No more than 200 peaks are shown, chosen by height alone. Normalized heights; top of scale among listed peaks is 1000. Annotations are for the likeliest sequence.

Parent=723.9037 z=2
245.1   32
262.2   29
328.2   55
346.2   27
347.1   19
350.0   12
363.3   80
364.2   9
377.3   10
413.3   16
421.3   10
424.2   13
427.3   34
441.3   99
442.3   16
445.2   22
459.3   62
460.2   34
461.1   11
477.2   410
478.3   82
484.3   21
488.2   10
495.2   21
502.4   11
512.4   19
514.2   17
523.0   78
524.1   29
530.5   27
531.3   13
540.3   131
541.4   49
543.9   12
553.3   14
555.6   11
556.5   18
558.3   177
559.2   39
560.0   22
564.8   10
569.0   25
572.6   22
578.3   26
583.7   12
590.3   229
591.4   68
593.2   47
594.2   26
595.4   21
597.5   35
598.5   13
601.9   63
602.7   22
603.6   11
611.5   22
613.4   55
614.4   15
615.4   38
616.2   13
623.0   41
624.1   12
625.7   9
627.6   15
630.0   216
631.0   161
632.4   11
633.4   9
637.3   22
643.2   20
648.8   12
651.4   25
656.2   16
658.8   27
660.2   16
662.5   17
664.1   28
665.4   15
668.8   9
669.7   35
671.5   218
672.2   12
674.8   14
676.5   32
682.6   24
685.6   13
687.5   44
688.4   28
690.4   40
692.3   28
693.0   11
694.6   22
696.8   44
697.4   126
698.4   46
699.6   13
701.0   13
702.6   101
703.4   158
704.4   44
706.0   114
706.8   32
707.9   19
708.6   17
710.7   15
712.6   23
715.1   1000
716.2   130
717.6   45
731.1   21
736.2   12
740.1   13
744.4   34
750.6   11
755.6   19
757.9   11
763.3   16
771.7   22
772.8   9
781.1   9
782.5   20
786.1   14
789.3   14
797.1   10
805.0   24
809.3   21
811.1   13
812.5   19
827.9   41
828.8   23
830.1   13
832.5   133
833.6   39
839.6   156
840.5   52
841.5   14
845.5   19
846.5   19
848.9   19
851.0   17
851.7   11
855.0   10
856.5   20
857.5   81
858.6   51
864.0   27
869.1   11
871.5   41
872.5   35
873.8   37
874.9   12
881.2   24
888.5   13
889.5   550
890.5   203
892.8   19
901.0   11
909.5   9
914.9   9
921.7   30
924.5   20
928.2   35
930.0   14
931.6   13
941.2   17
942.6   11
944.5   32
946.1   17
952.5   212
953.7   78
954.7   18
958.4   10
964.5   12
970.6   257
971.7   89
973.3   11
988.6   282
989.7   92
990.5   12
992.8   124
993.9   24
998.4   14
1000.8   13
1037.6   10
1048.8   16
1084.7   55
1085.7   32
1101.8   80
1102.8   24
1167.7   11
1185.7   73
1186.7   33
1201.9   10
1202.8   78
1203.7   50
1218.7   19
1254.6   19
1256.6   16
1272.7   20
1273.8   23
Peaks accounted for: 715.1 precursor-H2O++ | 889.5 y8 | 477.2 y4 | 988.6 y9 | 970.6 b9 | 590.3 y5 | 952.5 b9-H2O | 890.5 y8 iso1 | 558.3 b5 | 703.4 y6 | 839.6 b8-H2O | 832.5 y7 | 540.3 b5-H2O | 441.3 b4-H2O | 989.7 y9 iso1 | 971.7 b9 iso1 | 478.3 y4 iso1 | 857.5 b8 | 363.3 y3 | 953.7 b9-H2O iso1 | 591.4 y5 iso1 | 328.2 b3-H2O | 840.5 b8-H2O iso1 | 858.6 b8 iso1 | 704.4 y6 iso1 | 871.5 y8-H2O | 559.2 b5 iso1 | 833.6 y7 iso1 | 615.4 b6 | 744.4 b7 | 262.2 y2 | 442.3 b4-H2O iso1 | 616.2 b6 iso1 | 364.2 y3 iso1
What it could be:
#1 MLTIVGELINTSR | confident
Modified residues: none | Formula: C62H111N17O20S | Calculated monoisotopic mass: 1445.7912 Da | Backbone bonds with an ion: 8 of 12 | Order taken from the database: M1-I4, S12-R13

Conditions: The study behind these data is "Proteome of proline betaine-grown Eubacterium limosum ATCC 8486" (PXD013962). In terms of species, the sample is from Eubacterium limosum. The sample: strain: ATCC 8486; material: cells; medium: defined medium with 50 mM proline betaine; treatment: growth substrate proline betaine. Cleaved with trypsin. Acquisition was done on Orbitrap Fusion. Fragment tolerance: 0.5 m/z.